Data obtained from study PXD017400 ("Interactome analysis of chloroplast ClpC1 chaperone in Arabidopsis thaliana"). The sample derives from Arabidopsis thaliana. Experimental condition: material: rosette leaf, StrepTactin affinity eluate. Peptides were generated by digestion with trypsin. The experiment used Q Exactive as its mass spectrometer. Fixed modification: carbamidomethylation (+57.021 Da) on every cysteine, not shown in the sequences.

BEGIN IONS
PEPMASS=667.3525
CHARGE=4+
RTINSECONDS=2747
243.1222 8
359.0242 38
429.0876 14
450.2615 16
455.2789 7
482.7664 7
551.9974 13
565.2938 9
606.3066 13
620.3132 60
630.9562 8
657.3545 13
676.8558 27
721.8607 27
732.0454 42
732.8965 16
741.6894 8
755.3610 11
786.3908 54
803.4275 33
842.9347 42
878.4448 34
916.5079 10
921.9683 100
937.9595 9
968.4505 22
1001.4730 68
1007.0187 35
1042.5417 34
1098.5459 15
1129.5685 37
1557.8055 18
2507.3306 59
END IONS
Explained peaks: y8 at 1001.4730; y9 at 1129.5685; y9++ at 565.2938; y11++ at 657.3545; y13++ at 786.3908; y14++ at 842.9347; y15++ at 878.4448; y16++ at 921.9683; y18++ at 1007.0187; y19++ at 1042.5417
Leading candidate: LNQVQAGLSALEEALKSGYEDFKR
Certainty: 0.90
Competing matches: none close
Modifications: none; Calculated mass: 2665.3711 Da; Mass error: +3.7 ppm; Bonds covered: 9 of 23; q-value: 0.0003